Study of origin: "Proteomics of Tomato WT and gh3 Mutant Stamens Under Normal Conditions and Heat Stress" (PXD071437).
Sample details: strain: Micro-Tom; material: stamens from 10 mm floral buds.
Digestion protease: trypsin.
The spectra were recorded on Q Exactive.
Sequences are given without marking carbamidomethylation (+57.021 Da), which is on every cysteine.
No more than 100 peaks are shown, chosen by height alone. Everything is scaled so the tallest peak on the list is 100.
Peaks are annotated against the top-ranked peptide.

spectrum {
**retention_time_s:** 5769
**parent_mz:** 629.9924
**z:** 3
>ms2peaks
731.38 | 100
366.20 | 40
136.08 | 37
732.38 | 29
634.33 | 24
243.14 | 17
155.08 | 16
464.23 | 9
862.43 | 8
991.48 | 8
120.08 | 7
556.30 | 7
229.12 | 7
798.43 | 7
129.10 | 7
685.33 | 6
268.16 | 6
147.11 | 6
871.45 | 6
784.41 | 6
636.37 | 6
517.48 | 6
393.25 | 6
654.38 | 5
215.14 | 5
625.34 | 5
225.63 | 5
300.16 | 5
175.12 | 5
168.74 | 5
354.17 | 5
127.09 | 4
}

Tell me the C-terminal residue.
Arginine (R)

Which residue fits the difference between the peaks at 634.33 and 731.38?
The gap comes to 97.05. The residue that fits is proline (P), residue mass 97.05.

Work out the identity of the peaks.
175.12 y1 +R, 464.23 y4 +MAS, 634.33 y6 +GL, 731.38 y7 +P, 366.20 y7^2, 862.43 y8 +M, 991.48 y9 +E, 243.14 b2 +LE, 798.43 b7, 215.14 a2, 127.09 int. PG-CO, 155.08 int. PG, 229.12 int. EV, 300.16 int. AEV, 732.38 y7 iso1

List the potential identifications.
1) LEIELAEVEMPGLMASR - very strong, 99%

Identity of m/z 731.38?
You are looking at y7 at m/z 731.38, which corresponds to the last 7 residues (PGLMASR), charge 1+.